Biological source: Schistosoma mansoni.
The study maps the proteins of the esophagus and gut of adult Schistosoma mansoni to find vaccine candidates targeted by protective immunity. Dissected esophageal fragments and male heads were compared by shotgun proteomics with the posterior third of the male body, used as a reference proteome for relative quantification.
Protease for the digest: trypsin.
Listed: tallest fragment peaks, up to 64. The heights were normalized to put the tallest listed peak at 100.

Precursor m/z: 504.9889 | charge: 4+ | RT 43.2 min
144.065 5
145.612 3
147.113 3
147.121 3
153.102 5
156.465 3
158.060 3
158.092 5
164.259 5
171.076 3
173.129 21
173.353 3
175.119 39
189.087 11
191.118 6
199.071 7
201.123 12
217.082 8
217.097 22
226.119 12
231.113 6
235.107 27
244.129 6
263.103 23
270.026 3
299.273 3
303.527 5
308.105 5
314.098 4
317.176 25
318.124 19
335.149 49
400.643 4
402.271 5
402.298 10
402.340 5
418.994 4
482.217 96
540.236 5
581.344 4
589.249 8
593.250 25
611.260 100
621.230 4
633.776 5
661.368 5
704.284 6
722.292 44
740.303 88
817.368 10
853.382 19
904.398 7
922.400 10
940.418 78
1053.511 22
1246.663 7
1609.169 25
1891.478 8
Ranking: {"FDTDKDNKISIEEFC[Carbamidomethyl]R": "confident, 99%"}
Modifications: carbamidomethylation on C15 | Calculated mass: 2015.9259 Da | Intensity explained: 75% | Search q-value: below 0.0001 | Source protein: Tegument antigen (A12, P14202) | Species: Schistosoma mansoni | Precursor neutral mass: 2015.926 Da | Order not shown by the fragments: F1-D2, T3-D6, N7-K8
Peak assignments: 158.09 is y1-NH3+; 173.13 is internal IS-CO; 175.12 is y1+; 189.09 is internal DT-CO; 199.07 is internal DT-H2O; 201.12 is internal IS; 217.08 is internal DT; 235.11 is a2+; 244.13 is internal DK; 263.10 is b2+; 308.11 is internal FC[Carbamidomethyl]; 318.12 is y2-NH3+; 335.15 is y2+; 482.22 is y3+; 593.25 is y4-H2O+; 611.26 is y4+; 704.28 is b6-H2O+; 722.29 is b6+; 740.30 is y5+; 853.38 is y6+; 922.40 is y7-H2O+; 940.42 is y7+; 1053.51 is y8+